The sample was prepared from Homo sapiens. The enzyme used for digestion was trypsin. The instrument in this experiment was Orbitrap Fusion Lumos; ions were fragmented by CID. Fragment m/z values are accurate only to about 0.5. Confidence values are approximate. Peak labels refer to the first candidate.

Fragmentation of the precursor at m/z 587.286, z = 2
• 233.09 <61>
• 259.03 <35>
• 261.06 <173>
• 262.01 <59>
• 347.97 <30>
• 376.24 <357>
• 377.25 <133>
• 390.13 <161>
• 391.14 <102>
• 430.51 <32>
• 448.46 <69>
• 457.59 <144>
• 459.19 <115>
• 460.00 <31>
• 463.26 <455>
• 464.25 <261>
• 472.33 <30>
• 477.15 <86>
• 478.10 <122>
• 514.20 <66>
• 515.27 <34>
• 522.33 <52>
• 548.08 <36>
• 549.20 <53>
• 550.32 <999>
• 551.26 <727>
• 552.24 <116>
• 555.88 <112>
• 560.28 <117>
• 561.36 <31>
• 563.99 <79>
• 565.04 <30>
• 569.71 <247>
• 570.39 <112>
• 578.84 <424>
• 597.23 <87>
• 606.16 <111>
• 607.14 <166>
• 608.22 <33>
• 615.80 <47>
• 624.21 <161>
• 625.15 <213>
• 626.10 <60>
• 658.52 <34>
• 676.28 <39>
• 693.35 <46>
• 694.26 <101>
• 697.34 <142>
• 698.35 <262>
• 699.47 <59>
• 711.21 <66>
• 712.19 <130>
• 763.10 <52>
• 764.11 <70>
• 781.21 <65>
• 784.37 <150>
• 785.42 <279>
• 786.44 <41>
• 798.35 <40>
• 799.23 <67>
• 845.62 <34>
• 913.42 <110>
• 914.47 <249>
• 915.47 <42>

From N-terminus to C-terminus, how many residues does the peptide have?
The peptide is 8 residues long.

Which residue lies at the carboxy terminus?
Lysine, i.e. K.

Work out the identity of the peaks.
a2 233.09
b2 261.06
y1 376.24
b3 390.13
b4-H2O 459.19
b4-H2O M+1 460.00
y2 463.26
b4 477.15
y3 550.32
b5-H2O 606.16
b5 624.21
y4 697.34
b6 711.21
y5 784.37
b7 798.35
y6 913.42

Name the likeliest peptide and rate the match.
#1 MEESFSSK[TMT6plex] - 99%

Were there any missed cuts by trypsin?
Zero missed sites.

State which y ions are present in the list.
y1, y2, y3, y4, y5 and y6.

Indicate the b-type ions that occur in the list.
b2, b3, b4, b5, b6 and b7.

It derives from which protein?
Lamina-associated polypeptide 2, isoforms beta/gamma (TMPO, P42167), residues 382 to 389.